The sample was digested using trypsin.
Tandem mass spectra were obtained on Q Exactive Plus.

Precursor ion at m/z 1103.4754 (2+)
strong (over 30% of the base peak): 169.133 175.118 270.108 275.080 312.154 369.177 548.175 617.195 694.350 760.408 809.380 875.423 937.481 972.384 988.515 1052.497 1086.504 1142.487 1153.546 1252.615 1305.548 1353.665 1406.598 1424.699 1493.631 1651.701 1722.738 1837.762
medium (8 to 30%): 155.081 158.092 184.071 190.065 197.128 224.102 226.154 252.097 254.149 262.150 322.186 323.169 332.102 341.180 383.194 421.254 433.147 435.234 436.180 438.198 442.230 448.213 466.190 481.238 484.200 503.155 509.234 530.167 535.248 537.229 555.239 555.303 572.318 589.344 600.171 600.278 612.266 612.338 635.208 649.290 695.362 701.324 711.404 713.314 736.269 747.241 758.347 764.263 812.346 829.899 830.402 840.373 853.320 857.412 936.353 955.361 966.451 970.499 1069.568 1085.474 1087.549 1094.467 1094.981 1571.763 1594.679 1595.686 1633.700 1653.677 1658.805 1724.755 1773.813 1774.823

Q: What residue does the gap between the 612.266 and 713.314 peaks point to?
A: Gap 101.048: threonine (T), residue mass 101.048.

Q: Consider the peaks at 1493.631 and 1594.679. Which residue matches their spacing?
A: The gap amounts to 101.048; the matching residue is threonine (T) at residue mass 101.048.

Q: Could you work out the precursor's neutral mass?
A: 2204.936 Da, found by subtracting 1.00728 from the m/z and multiplying the difference by 2.

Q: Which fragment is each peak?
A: 175.118 = y1 +R, 262.150 = y2 +S, 448.213 = y3 +E[Carbamidomethyl], 535.248 = y4 +S, 649.290 = y5 +N, 812.346 = y6 +Y, 972.384 = y7 +C[Carbamidomethyl], 1085.474 = y8 +I, 1142.487 = y9 +G, 1305.548 = y10 +Y, 1406.598 = y11 +T, 1493.631 = y12 +S, 1594.679 = y13 +T, 1651.701 = y14 +G, 1722.738 = y15 +A, 1837.762 = y16 +D, 270.108 = b3 +DGP, 369.177 = b4 +V, 484.200 = b5 +D, 555.239 = b6 +A, 612.266 = b7 +G, 713.314 = b8 +T, 158.092 = y1-NH3, 955.361 = y7-NH3, 1633.700 = y14-H2O, 252.097 = b3-H2O, 466.190 = b5-H2O, 537.229 = b6-H2O, 1653.677 = b16-H2O, 341.180 = a4, 1094.467 = precursor-H2O^2, 254.149 = GPV internal, 312.154 = PVD internal, 383.194 = PVDA internal, 1595.686 = y13 isotope

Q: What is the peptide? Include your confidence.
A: DGPVDAGTSTYGIC[Carbamidomethyl]YNSE[Carbamidomethyl]SR (high)

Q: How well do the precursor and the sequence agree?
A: Calculated m/z 1103.4713 implies an error of +3.7 ppm.

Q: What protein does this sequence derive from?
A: Iron starvation induced protein (ISIP2B, B7G9B1), residues 157 to 176.

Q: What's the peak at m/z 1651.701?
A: You are looking at y14 at m/z 1651.701, which corresponds to the last 14 residues (GTSTYGICYNSESR), charge 1+.